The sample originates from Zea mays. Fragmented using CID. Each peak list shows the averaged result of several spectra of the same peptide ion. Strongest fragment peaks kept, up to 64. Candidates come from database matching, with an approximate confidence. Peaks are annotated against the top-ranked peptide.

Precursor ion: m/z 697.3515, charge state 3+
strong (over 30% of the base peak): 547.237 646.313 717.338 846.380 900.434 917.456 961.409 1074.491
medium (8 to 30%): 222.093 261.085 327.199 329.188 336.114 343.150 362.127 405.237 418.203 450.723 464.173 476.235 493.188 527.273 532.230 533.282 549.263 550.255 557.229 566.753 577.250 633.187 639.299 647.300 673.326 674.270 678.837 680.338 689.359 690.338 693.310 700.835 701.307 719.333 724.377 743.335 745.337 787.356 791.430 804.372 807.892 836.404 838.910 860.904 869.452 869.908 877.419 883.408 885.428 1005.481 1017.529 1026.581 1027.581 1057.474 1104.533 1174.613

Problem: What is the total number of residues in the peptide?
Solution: 18 residues in total.

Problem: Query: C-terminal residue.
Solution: That is arginine (R).

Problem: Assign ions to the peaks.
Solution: 327.199 [int NLV]; 336.114 [b3]; 343.150 [int VEN]; 418.203 [y3]; 464.173 [b4]; 547.237 [y4]; 549.263 [a5]; 577.250 [b5]; 646.313 [y5]; 673.326 [b6-17]; 690.338 [b6]; 700.835 [y12^2]; 717.338 [y6]; 787.356 [b7-17]; 804.372 [b7]; 846.380 [y7]; 869.452 [y15-17^2]; 900.434 [b8-17]; 917.456 [b8]; 961.409 [y8]; 1057.474 [y9-17]; 1074.491 [y9]

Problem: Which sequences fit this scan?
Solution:
* GYDQLLNLVLDEAVENER (prob. 99%)

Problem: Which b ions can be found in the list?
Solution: b3, b4, b5, b6, b7 and b8.

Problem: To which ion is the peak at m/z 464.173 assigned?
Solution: At m/z 464.173 the ion is b4, which denotes the first 4 residues (GYDQ), charge 1+.